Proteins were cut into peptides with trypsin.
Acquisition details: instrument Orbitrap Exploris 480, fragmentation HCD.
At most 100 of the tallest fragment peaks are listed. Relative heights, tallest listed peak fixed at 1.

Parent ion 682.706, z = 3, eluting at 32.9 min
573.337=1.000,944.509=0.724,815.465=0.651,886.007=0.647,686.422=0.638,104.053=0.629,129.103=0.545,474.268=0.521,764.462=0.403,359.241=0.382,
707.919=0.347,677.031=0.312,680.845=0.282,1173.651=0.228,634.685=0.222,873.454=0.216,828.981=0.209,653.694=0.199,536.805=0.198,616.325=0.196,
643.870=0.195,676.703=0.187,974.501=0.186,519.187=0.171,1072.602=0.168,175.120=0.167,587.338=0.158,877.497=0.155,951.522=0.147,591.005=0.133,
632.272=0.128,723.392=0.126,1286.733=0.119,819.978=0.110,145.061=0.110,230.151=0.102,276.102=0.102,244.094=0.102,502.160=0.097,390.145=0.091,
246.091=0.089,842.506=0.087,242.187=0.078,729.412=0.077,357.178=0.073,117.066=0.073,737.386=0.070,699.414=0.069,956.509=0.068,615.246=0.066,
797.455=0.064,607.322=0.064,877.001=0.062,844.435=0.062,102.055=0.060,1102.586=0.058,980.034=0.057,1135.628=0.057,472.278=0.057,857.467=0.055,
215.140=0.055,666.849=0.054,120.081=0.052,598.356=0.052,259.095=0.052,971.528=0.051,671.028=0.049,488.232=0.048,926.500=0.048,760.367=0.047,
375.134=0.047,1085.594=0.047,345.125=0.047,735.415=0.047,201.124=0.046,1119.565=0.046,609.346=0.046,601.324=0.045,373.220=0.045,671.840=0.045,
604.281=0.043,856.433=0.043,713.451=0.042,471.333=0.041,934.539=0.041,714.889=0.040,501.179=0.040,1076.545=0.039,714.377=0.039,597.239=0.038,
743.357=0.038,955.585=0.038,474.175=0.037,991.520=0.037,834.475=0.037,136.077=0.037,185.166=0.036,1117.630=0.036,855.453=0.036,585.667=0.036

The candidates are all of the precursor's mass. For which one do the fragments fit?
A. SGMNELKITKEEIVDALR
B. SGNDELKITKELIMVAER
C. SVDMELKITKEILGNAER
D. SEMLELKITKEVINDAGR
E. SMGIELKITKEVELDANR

SGMNELKITKEEIVDALR, candidate A. Tally of matched b and y ions: 31 for A, 5 for B, 2 for C, 7 for D and 4 for E.

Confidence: confident
Labelled peaks: 175.120 [y_1]; 359.241 [y_3]; 474.268 [y_4]; 573.337 [y_5]; 686.422 [y_6]; 815.465 [y_7]; 944.509 [y_8]; 1072.602 [y_9]; 536.805 [y_9^2+]; 1173.651 [y_10]; 1286.733 [y_11]; 643.870 [y_11^2+]; 707.919 [y_12^2+]; 764.462 [y_13^2+]; 828.981 [y_14^2+]; 886.007 [y_15^2+]; 591.005 [y_15^3+]; 951.522 [y_16^2+]; 634.685 [y_16^3+]; 980.034 [y_17^2+]; 653.694 [y_17^3+]; 145.061 [b_2]; 276.102 [b_3]; 390.145 [b_4]; 519.187 [b_5]; 632.272 [b_6]; 760.367 [b_7]; 873.454 [b_8]; 974.501 [b_9]; 1102.586 [b_10]; 616.325 [b_11^2+]; 680.845 [b_12^2+]; 737.386 [b_13^2+]; 844.435 [b_15^2+]; 797.455 [y_7-H2O]; 926.500 [y_8-H2O]; 819.978 [y_14-H2O^2+]; 877.001 [y_15-H2O^2+]; 877.497 [y_15-NH3^2+]; 971.528 [y_17-NH3^2+]; 501.179 [b_5-H2O]; 502.160 [b_5-NH3]; 615.246 [b_6-NH3]; 856.433 [b_8-NH3]; 607.322 [b_11-H2O^2+]; 671.840 [b_12-H2O^2+]; 117.066 [a_2]; 604.281 [a_6]; 676.703 [precursor-H2O^3+]; 677.031 [precursor-NH3^3+]; 215.140 [internal IT]; 230.151 [internal TK]; 242.187 [internal LK]; 244.094 [internal NE]; 246.091 [internal MN]; 259.095 [internal EE]; 357.178 [internal NEL]; 375.134 [internal MNE]; 471.333 [internal KITK]; 472.278 [internal ITKE]; 102.055 [immonium E]; 104.053 [immonium M]